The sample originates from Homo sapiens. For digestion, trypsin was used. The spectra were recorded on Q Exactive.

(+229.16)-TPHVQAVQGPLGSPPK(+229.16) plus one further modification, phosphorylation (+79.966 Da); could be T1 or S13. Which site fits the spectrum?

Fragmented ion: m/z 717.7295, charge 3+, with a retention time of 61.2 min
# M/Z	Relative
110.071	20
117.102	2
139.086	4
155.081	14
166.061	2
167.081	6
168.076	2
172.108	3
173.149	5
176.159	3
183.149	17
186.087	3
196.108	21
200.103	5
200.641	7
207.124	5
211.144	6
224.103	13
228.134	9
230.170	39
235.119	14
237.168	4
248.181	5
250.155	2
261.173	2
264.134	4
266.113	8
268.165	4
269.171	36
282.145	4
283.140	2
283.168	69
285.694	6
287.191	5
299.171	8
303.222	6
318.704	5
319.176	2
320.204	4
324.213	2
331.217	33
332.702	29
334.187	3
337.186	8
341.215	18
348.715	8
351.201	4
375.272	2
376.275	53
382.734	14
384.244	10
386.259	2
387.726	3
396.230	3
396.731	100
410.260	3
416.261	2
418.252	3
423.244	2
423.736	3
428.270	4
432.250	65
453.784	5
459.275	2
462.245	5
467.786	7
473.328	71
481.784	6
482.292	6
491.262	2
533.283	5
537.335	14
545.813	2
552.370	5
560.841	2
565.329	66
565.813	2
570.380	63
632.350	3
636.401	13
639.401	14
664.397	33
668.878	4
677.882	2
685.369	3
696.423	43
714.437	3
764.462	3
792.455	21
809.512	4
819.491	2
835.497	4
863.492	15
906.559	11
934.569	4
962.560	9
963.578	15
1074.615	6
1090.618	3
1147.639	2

A fit to b3++ at 283.168, b5++ at 396.731 and b6++ at 432.250 is obtained with S13 and not with T1. The modification resides on S13; written in full, (+229.16)-TPHVQAVQGPLGS(+79.97)PPK(+229.16).

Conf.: 0.99
Fragment annotation:
* 396.731 = b5++
* 473.328 = y2
* 283.168 = b3++
* 565.329 = b3
* 432.250 = b6++
* 570.380 = y3
* 376.275 = y1
* 696.423 = y5-H3PO4
* 230.170 = whole tag
* 331.217 = b1
* 664.397 = b4
* 332.702 = b4++
* 792.455 = b5
* 110.071 = immonium H
* 183.149 = internal PL-CO
* 863.492 = b6
* 963.578 = y8-H3PO4
* 155.081 = internal GP
* 537.335 = a3
* 639.401 = y4-H3PO4
* 235.119 = internal PH
* 636.401 = a4
* 906.559 = y7-H3PO4
* 228.134 = internal VQ
* 962.560 = b7
* 299.171 = internal VQA
* 348.715 = y5-H3PO4++
* 481.784 = b7++
* 303.222 = a1
* 285.694 = y3++
* 482.292 = y8-H3PO4++
* 211.144 = internal PL
* 453.784 = y7-H3PO4++
* 200.103 = internal QA
* 533.283 = internal PHVQA
* 552.370 = y3-H2O
* 207.124 = internal PH-CO
* 462.245 = internal PHVQ
* 835.497 = a6
* 320.204 = y4-H3PO4++
* 428.270 = b2
* 237.168 = y2++
* 268.165 = internal GPL
* 934.569 = a7
* 809.512 = y6-H3PO4
* 423.736 = b6-NH3++
* 172.108 = internal QA-CO
* 334.187 = internal PHV
* 186.087 = internal QG
* 1090.618 = b8
* 632.350 = internal PHVQAV
* 764.462 = a5
* 387.726 = b5-H2O++
* 410.260 = b2-H2O
* 545.813 = b8++
* 423.244 = b6-H2O++
* 283.140 = internal QGP
* 1147.639 = b9
* 565.813 = b9-NH3++